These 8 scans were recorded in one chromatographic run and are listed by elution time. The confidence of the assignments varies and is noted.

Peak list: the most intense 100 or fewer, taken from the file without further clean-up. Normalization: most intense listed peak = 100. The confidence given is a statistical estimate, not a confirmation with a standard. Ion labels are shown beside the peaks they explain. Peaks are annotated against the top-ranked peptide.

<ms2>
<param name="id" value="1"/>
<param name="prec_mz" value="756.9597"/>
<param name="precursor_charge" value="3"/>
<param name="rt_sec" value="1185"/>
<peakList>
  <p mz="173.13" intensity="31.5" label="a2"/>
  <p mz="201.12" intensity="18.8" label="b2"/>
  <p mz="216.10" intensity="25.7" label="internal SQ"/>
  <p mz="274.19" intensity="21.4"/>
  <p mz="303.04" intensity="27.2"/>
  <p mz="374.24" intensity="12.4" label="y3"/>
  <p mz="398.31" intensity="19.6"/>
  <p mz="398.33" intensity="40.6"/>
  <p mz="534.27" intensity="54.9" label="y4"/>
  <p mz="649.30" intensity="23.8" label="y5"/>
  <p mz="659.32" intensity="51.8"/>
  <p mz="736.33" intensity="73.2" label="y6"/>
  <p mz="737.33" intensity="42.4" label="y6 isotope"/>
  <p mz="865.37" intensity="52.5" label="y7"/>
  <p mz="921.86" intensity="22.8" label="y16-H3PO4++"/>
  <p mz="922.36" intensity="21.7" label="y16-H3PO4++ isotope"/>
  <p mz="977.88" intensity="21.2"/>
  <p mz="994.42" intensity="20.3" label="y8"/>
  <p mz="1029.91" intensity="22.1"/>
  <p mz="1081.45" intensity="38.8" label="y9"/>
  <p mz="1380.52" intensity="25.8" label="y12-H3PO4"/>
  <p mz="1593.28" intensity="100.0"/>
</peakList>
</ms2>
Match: LSQC[Carbamidomethyl]SSKDS[Phospho]DSEESDC[Carbamidomethyl]NIK
P(correct): 0.40
Lower-ranked matches: LSQC[Carbamidomethyl]S[Phospho]SKDSDSEESDC[Carbamidomethyl]NIK, probability 0.30; LSQC[Carbamidomethyl]SS[Phospho]KDSDSEESDC[Carbamidomethyl]NIK, probability 0.25
The peaks do not settle the modification site.

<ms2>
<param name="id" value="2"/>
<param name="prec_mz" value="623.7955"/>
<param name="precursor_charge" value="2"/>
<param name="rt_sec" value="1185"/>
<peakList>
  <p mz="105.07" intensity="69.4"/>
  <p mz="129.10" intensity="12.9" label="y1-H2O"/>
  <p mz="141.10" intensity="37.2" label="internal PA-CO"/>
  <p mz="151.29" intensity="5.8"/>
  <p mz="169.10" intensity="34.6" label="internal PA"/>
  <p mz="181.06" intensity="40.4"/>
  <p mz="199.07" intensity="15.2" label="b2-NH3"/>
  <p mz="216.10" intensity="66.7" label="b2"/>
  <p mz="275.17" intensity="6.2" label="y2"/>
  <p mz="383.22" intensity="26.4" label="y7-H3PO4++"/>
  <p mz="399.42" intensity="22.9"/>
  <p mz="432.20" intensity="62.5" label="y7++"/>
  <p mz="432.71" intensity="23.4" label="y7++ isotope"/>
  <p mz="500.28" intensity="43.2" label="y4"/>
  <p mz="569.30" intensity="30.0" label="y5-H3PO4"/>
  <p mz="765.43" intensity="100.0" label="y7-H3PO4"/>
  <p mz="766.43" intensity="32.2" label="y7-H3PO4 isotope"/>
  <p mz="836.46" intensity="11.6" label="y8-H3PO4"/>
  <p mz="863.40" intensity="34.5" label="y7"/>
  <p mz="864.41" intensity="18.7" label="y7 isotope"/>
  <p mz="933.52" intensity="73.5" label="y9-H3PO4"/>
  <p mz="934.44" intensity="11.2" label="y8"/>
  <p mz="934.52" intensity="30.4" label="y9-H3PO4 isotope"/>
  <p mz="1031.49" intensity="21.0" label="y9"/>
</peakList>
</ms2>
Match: SQPAPVS[Phospho]PQQK
P(correct): 0.99

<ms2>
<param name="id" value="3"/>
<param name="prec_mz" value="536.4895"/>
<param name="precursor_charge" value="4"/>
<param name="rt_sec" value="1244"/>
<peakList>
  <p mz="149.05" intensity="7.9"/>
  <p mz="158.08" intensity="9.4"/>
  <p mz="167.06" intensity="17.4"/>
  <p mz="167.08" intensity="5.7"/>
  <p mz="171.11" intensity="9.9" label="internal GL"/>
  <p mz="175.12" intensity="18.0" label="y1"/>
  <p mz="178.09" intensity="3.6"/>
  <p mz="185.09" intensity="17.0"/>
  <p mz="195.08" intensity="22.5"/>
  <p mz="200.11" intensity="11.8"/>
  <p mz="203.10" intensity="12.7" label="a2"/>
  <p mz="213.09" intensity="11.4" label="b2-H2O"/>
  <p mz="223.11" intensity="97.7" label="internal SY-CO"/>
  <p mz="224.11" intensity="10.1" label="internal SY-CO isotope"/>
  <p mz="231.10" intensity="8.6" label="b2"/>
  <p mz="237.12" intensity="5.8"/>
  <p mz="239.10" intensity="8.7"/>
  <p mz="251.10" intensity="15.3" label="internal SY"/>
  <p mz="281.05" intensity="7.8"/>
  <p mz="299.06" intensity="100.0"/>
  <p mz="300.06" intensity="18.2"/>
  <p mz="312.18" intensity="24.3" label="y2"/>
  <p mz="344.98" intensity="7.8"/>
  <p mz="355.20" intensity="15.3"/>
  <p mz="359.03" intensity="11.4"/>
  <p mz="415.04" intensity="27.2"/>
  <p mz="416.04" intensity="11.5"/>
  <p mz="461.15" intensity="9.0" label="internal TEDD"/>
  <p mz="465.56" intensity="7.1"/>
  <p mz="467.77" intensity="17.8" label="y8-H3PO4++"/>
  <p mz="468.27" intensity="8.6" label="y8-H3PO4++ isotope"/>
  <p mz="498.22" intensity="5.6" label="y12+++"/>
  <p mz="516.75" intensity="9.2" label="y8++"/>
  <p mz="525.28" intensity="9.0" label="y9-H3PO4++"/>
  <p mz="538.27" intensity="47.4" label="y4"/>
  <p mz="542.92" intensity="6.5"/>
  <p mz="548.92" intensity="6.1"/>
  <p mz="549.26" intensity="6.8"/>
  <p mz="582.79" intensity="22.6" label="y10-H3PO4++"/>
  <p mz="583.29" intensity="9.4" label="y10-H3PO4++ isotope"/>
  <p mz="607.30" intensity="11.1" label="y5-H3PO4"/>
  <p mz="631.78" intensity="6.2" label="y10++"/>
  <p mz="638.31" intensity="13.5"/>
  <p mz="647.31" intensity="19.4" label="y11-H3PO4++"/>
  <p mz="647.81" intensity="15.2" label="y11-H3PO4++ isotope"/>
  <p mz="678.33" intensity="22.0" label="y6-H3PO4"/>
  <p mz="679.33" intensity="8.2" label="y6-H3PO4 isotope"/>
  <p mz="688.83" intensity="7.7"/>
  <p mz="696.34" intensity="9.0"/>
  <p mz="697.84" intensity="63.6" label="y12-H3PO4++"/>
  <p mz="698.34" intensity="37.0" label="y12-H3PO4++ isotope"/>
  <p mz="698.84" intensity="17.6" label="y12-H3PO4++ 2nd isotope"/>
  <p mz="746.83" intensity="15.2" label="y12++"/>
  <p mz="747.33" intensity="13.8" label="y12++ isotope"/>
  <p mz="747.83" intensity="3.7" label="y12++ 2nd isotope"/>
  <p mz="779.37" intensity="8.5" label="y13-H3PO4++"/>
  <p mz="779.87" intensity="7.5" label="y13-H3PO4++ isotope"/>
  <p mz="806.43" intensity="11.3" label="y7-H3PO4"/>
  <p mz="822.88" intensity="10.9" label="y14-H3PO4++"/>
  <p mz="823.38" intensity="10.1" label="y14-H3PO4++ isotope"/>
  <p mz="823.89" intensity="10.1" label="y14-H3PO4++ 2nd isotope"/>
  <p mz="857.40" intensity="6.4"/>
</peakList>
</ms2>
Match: ETGLSYTEDDKKAS[Phospho]PEHR
P(correct): 0.99

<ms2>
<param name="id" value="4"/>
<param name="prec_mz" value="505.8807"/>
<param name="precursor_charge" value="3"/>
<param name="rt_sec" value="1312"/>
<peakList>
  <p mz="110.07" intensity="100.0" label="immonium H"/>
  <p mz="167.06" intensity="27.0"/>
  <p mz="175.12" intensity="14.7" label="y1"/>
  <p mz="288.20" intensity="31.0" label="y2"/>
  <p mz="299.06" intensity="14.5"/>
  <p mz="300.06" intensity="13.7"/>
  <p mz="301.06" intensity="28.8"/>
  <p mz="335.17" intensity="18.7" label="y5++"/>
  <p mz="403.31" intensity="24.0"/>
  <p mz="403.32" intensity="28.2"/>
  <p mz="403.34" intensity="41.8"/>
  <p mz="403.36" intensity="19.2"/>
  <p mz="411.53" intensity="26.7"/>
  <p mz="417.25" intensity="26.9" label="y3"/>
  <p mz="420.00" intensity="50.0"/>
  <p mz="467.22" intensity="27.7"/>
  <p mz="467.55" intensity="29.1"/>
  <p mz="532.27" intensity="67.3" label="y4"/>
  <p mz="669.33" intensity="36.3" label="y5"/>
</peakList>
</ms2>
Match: QGHDS[Phospho]LEHDELR
P(correct): 0.90

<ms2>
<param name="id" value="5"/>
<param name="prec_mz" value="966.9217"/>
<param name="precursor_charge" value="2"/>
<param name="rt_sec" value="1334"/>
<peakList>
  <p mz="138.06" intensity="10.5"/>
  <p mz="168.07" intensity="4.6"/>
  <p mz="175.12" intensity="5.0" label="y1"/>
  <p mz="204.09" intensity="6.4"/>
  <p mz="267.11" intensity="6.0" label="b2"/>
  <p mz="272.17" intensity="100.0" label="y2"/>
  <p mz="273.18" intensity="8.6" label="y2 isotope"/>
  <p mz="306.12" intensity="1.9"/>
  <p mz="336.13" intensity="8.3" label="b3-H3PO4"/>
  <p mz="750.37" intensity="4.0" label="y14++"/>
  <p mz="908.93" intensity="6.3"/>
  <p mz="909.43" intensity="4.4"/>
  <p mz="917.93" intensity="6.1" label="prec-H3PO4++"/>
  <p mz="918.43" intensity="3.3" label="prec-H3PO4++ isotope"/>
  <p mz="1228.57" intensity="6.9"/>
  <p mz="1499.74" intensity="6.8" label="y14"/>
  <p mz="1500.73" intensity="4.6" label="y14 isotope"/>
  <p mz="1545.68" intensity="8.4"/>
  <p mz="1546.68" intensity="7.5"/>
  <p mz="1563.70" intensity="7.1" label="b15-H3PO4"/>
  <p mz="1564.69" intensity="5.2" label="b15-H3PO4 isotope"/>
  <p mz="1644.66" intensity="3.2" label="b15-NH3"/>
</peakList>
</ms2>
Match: EHS[Phospho]PSESEKEVVGADPR
P(correct): 0.90

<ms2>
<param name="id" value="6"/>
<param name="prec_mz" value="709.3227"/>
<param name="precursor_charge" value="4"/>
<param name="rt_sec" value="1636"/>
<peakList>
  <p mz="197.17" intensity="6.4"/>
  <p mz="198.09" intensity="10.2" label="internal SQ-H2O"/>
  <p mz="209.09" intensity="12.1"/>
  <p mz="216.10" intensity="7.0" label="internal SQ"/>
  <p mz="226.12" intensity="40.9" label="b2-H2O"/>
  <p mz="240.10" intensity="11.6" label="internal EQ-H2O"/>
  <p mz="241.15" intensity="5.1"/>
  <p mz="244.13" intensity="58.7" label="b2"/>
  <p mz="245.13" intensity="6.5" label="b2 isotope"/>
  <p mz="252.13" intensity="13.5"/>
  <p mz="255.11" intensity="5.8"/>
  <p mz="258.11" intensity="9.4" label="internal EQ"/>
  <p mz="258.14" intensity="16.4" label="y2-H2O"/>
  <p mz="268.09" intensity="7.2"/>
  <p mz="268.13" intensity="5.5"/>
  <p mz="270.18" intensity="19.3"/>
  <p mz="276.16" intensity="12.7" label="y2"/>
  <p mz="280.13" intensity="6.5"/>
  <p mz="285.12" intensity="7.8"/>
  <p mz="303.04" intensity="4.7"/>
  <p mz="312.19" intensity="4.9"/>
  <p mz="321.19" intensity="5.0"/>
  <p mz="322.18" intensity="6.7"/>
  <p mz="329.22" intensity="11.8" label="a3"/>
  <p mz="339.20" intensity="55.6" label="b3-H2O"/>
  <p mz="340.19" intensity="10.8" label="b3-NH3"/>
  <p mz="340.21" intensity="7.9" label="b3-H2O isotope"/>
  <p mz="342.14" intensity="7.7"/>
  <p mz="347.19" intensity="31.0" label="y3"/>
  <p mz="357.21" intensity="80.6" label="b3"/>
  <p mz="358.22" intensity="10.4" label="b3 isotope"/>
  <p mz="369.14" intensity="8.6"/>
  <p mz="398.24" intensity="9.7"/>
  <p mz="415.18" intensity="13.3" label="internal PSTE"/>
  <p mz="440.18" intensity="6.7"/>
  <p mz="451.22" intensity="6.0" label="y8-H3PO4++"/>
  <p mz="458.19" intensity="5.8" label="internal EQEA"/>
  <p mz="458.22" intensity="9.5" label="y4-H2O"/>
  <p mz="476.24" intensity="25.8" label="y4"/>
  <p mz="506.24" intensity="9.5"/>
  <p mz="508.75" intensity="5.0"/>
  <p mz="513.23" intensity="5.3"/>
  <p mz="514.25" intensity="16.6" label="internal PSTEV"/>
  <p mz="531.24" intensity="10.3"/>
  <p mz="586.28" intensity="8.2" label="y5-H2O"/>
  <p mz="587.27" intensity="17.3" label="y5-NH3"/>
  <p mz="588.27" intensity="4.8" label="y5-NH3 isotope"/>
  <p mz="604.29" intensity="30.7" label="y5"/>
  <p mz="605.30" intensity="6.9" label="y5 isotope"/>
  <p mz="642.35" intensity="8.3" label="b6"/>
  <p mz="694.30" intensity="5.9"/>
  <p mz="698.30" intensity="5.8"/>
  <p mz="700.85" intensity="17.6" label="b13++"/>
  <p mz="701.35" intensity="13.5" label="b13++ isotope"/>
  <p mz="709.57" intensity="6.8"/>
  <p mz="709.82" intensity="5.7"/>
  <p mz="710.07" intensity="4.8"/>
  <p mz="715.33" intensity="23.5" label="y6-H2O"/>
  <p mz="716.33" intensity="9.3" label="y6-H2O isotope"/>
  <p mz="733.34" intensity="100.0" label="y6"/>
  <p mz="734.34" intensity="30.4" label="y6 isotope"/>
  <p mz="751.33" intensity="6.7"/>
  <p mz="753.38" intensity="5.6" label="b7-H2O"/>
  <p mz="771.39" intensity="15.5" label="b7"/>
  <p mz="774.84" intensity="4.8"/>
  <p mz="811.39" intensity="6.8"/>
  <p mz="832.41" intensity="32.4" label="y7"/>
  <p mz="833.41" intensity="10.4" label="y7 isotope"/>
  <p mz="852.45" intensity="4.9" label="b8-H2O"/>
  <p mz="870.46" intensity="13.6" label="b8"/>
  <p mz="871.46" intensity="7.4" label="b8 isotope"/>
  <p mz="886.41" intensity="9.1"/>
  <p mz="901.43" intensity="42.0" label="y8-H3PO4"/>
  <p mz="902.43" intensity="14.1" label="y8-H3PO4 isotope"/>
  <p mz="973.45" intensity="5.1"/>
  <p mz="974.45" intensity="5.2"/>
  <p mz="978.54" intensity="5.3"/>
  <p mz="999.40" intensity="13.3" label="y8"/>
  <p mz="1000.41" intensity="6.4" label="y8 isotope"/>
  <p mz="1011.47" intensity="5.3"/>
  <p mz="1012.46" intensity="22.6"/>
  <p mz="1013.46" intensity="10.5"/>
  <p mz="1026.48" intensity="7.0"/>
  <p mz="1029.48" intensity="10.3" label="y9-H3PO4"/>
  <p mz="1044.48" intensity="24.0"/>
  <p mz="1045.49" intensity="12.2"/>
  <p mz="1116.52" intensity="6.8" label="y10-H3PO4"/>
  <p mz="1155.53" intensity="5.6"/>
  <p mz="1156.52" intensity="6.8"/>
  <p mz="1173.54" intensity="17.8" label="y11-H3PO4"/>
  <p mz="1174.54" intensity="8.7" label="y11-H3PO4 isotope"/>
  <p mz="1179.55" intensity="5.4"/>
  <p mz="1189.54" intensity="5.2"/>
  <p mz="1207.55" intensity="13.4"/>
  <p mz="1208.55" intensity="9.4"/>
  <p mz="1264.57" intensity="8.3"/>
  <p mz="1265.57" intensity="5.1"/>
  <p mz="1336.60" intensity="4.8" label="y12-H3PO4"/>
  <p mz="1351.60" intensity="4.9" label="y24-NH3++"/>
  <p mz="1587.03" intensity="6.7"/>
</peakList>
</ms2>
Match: DKLPSTEVKEDSAYGSQS[Phospho]VEQEAEK
P(correct): 0.99

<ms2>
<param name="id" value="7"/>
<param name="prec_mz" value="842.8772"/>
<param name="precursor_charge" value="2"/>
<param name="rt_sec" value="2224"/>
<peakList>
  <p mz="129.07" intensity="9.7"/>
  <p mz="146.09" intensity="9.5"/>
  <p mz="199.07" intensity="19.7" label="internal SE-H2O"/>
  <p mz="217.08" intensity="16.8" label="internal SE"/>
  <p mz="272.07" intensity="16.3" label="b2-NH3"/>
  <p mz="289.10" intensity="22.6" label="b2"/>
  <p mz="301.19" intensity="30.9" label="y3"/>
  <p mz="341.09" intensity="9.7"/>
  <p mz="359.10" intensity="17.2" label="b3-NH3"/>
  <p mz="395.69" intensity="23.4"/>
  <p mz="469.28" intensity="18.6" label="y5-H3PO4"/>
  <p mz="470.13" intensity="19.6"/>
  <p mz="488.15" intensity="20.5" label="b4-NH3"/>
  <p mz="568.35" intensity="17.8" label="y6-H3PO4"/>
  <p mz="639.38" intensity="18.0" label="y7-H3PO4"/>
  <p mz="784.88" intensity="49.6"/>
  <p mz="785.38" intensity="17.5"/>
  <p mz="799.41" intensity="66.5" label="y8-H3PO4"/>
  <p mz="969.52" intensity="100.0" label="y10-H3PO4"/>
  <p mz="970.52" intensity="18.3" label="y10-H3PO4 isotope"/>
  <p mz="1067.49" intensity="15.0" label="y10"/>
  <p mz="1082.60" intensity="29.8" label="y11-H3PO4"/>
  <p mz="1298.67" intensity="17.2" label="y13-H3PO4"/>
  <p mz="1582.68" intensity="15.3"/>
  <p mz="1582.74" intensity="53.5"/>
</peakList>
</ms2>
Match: QC[Carbamidomethyl]SELGIC[Carbamidomethyl]AVS[Phospho]VGPK
P(correct): 0.99

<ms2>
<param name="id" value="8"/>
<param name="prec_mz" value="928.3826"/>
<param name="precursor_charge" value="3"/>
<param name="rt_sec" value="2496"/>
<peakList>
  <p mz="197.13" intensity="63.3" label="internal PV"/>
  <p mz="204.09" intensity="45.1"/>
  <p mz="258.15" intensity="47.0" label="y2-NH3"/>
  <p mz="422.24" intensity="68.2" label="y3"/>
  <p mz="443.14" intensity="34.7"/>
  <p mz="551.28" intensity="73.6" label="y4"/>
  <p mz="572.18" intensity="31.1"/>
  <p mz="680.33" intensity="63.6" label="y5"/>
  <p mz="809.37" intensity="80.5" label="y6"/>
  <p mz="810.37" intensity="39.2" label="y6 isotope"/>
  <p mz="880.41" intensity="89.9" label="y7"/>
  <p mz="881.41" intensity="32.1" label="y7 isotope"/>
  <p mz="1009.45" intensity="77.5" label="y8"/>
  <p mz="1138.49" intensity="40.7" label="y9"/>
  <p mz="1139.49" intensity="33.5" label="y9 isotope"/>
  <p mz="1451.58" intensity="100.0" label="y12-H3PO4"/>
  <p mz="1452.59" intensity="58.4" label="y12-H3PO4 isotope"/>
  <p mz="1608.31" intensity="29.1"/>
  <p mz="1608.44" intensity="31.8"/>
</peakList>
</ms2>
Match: TTQSMQDFPVVDS[Phospho]EEEAEEEFQK
P(correct): 0.80
Lower-ranked matches: other, probability 0.20

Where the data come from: The sample originates from Homo sapiens. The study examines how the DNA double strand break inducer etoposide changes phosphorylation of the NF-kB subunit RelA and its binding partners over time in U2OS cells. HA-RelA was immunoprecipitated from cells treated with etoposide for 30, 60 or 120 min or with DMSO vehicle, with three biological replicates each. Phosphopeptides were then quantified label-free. Conditions of this sample: strain: U2OS; material: cells; genotype: stable HA-RelA expression; treatment: vehicle (DMSO); dose: 0.1% DMSO; time: 120 min; medium: DMEM with 10% FBS; extract: anti-HA RelA immunoprecipitation, TiO2 phosphopeptide enrichment. Enzymatic digestion was performed using trypsin. Instrument used: Q Exactive HF. Fragmentation used: HCD.